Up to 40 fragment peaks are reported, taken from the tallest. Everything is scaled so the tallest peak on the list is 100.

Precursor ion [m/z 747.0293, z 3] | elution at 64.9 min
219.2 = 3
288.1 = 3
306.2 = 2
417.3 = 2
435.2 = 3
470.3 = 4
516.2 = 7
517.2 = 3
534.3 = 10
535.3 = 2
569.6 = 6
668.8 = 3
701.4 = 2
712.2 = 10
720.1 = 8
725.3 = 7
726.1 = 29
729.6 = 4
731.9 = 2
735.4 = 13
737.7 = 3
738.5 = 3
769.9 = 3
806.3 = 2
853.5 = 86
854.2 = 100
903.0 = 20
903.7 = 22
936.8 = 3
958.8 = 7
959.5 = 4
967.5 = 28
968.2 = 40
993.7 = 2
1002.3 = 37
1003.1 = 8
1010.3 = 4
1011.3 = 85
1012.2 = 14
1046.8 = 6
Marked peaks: 853.5 (y15^2); 1011.3 (y18^2); 1002.3 (y18-H2O^2); 967.5 (y17^2 or b18-H2O^2); 903.0 (y16^2); 735.4 (y6); 534.3 (b5); 712.2 (y12^2); 516.2 (b5-H2O); 1046.8 (y19^2); 435.2 (b4); 219.2 (b2); 517.2 (b5-H2O isotope); 417.3 (b4-H2O); 306.2 (b3); 535.3 (b5 isotope)
Top candidate: M[+15.9949]ASEVPADSLGDEWKGYVLR
Confidence: 0.99
Could also be: none found
Chemical formula: C98H151N25O33S
Mass error: +1.5 ppm
Intensity explained: 53%
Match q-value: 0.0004
Observed mass: 2238.066 Da

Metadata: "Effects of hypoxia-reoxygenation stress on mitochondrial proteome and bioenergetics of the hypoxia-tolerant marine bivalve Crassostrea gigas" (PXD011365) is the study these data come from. Origin (species): Magallana gigas. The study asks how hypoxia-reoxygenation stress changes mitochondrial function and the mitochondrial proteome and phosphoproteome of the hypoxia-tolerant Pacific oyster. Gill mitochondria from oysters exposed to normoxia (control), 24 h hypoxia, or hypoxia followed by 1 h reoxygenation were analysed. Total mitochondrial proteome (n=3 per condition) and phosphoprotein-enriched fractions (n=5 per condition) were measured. The sample: material: gill mitochondria. Cleavage enzyme: trypsin. MS2 fragmentation method: CID. MS2 resolution: low (0.5 m/z tolerance).